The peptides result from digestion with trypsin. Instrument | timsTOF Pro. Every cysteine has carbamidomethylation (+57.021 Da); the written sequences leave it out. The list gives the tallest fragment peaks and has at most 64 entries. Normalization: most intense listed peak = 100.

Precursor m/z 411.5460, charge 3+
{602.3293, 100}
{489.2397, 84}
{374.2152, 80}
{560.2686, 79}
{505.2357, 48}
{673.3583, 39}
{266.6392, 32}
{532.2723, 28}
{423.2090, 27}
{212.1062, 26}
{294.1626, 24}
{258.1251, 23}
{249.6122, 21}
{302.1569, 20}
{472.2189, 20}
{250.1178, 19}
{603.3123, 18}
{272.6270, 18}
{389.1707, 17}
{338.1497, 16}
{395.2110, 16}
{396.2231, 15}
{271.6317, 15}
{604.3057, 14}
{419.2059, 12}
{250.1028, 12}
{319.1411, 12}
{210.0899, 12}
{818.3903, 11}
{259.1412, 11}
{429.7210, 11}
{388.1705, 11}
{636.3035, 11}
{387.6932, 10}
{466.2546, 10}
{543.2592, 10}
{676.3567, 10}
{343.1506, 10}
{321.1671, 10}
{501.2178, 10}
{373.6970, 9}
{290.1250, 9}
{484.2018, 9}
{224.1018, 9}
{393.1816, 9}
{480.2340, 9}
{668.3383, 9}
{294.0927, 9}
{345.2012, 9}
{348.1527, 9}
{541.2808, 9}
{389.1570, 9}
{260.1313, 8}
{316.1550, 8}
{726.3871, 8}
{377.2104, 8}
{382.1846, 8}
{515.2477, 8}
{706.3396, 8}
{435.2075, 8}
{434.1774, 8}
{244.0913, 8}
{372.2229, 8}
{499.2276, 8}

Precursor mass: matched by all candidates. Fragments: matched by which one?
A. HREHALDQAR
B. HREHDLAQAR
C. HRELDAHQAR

A
Match counts for b and y ions: 9 for A, 7 for B and 4 for C.

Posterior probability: 99%
Explained peaks:
- 212.1062: b3^2
- 244.0913: int. DQ
- 271.6317: b4-H2O^2
- 294.1626: b2
- 316.1550: b5^2
- 374.2152: y3
- 395.2110: a3
- 423.2090: b3
- 472.2189: y4-NH3
- 489.2397: y4
- 532.2723: a4
- 560.2686: b4
- 602.3293: y5
- 673.3583: y6
- 726.3871: b6-H2O